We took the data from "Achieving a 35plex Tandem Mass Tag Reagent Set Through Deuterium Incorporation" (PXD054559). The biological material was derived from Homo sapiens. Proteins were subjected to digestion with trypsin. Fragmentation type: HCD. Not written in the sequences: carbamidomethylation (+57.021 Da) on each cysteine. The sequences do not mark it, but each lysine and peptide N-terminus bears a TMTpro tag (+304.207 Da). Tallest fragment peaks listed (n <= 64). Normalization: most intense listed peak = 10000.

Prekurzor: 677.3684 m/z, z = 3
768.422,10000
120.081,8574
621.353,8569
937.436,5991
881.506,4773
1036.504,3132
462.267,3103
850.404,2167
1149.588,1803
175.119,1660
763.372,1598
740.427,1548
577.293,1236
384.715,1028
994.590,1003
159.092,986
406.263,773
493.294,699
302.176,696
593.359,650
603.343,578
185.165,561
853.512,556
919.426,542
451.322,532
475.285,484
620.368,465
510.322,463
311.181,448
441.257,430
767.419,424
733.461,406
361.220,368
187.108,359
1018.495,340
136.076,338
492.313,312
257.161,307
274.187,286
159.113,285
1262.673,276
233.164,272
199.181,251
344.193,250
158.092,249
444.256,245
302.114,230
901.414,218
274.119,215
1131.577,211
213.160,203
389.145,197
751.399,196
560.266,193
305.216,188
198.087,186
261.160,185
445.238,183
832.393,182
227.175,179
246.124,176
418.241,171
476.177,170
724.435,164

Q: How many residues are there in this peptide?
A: Number of residues: 15.

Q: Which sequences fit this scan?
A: TSQFLLVSSWDTSVR
Estimated confidence: 99%

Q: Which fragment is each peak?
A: 768.422 = b4 | 120.081 = Imm-F | 621.353 = b3 | 937.436 = y8 | 881.506 = b5 | 1036.504 = y9 | 462.267 = y4 | 850.404 = y7 | 1149.588 = y10 | 175.119 = y1 | 763.372 = y6 | 740.427 = a4 | 577.293 = y5 | 994.590 = b6 | 159.092 = Imm-W | 406.263 = b1 | 493.294 = b2 | 593.359 = a3 | 603.343 = b3-H2O | 185.165 = internal LV-CO | 853.512 = a5 | 919.426 = y8-H2O | 475.285 = b2-H2O | 361.220 = y3 | 187.108 = internal VS | 1018.495 = y9-H2O | 257.161 = y2-NH3 | 274.187 = y2 | 159.113 = internal VS-CO | 1262.673 = y11 | 233.164 = internal FL-CO | 199.181 = internal LL-CO | 344.193 = y3-NH3 | 158.092 = y1-NH3 | 444.256 = y4-H2O | 302.114 = internal WD | 274.119 = internal SW | 1131.577 = y10-H2O | 213.160 = internal LV | 389.145 = internal SWD | 751.399 = b4-NH3 | 560.266 = y5-NH3 | 305.216 = tag ion | 261.160 = internal FL | 445.238 = y4-NH3 | 832.393 = y7-H2O | 227.175 = internal LL | 246.124 = internal SW-CO | 476.177 = internal SSWD

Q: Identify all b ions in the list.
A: b1, b2, b3, b4, b5 and b6.

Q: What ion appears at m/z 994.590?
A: mz=994.590; ion=b6; description=the first 6 residues (TSQFLL), charge 1+